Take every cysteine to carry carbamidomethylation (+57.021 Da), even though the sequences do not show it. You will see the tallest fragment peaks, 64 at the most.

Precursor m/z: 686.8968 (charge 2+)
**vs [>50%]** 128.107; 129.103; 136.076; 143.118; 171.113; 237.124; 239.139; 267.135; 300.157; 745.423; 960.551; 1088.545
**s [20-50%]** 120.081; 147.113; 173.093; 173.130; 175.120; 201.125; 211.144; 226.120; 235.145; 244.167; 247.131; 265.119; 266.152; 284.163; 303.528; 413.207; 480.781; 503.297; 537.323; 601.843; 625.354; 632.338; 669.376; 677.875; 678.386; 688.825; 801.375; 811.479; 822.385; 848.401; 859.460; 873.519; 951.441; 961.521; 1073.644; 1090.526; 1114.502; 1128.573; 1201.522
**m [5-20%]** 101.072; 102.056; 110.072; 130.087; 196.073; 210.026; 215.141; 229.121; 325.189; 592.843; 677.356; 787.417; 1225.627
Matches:
* GIEISKLELSQR	almost certain, 99%
Modified residues: none | Formula: C59H105N17O20 | Theoretical neutral mass: 1371.7722 Da | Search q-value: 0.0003 | Protein: Pyridoxal 5'-phosphate synthase subunit PdxS (pdxS, A0ABT6TR61) | Neutral mass: 1371.779 Da | Order not fixed by the main ion series: G1-I2, L9-Q11
Peak annotations: imm Q (101.072), imm E (102.056), a_2 (143.118), b_2 (171.113), y_1 (175.120), b_3 (300.157), y_8²⁺ (480.781), y_4 (503.297), y_9²⁺ (537.323), y_10-H2O²⁺ (592.843), y_10²⁺ (601.843), y_5 (632.338), p-NH3²⁺ (678.386), y_6 (745.423), y_7 (873.519), y_8 (960.551), y_9 (1073.644)

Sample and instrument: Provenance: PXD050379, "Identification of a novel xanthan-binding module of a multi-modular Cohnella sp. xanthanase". The sample analysed here came from Cohnella sp. Conditions of this sample: strain: 56 VKM B-36720; genome: JAZDQE000000000; material: culture supernatant (secretome); extract: in-gel tryptic digest. The digesting enzyme was trypsin. MS instrument: Q Exactive HF | fragmentation: HCD.